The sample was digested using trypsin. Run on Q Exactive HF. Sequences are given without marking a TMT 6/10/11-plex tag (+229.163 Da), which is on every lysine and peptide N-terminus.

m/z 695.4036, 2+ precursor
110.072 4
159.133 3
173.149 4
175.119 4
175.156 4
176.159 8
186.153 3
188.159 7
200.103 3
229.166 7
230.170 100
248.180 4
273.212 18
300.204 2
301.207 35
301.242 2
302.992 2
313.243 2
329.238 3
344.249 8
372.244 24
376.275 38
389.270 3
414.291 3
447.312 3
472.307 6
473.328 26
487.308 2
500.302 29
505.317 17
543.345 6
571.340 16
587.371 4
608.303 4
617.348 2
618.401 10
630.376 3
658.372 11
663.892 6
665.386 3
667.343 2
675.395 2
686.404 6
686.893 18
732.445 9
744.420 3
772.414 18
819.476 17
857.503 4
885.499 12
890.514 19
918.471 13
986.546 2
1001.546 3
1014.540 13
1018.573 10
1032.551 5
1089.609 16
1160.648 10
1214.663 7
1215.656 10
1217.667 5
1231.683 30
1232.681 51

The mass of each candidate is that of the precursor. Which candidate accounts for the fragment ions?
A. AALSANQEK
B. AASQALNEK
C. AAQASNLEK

C.

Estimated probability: 0.99
Marked peaks: cleaved tag = 230.17, y(1) = 376.28, b(1) = 301.21, b(3) = 500.30, b(2) = 372.24, y(6) = 890.51, parent-NH3^2 = 686.89, a(1) = 273.21, b(6) = 772.41, y(5) = 819.48, y(2) = 505.32, b(4) = 571.34, y(8) = 1089.61, b(8) = 1014.54, b(7) = 885.50, b(5) = 658.37, y(3) = 618.40, y(7) = 1018.57, y(4) = 732.45, a(2) = 344.25, parent-H2O^2 = 686.40, a(3) = 472.31, a(4) = 543.35, a(7) = 857.50, y(7)-NH3 = 1001.55, AQ internal = 200.10, a(5) = 630.38, a(6) = 744.42, y(2)-H2O = 487.31, a(8) = 986.55